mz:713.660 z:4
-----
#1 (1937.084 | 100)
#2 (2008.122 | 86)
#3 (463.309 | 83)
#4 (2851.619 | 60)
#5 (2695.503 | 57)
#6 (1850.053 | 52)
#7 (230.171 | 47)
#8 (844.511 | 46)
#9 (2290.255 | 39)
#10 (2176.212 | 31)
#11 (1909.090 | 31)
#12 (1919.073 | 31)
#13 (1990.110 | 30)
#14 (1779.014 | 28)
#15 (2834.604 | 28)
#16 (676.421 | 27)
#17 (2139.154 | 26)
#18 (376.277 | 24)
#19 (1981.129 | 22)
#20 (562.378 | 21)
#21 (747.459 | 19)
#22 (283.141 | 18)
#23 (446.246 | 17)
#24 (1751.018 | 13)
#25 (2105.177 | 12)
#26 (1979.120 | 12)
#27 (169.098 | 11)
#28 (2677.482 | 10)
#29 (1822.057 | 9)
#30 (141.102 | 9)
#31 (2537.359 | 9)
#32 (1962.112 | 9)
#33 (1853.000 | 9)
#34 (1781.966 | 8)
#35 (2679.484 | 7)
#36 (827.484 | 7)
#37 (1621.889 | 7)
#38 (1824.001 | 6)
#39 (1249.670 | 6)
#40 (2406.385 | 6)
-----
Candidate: [+229.1629]-TDSK[+229.1629]TEEK[+229.1629]TAASAPANVSK[+229.1629]
Confidence in the match: high
PTMs: a TMT 6/10/11-plex tag on the N-terminus, a TMT 6/10/11-plex tag on K4, a TMT 6/10/11-plex tag on K8 and a TMT 6/10/11-plex tag on K19 | Chemical formula: C111[13C]16H215N27[15N]4O41 | Bond coverage: 12 of 18
Ion assignments:
141.102  internal AP-CO
169.098  internal AP
230.171  cleaved tag
283.141  internal PAN
376.277  y1
446.246  b2
463.309  y2
562.378  y3
676.421  y4
747.459  y5
827.484  y6-NH3
844.511  y6
1249.670  b7
1751.018  a10
1779.014  b10
1822.057  a11
1850.053  b11
1909.090  a12
1919.073  b12-H2O
1937.084  b12
1962.112  y15
1990.110  b13-H2O
2008.122  b13
2105.177  b14
2176.212  b15
2290.255  b16
2406.385  y17
2851.619  precursor

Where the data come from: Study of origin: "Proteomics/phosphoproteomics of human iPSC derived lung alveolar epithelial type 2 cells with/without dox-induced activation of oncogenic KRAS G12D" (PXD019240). This sample is of Homo sapiens origin. Recorded for this sample: strain: iPSC line with NKX2-1 GFP and SFTPC tdTomato reporters; material: iPSC-derived alveolar epithelial type 2 cells; genotype: doxycycline-inducible KRAS G12D in AAVS1; extract: whole proteome; tmt mix: doxycycline vs vehicle. Peptides were produced with trypsin as the protease. Acquisition was done on Q Exactive HF-X. Where isotope peaks gave a fragment's charge, it was converted to its singly charged m/z.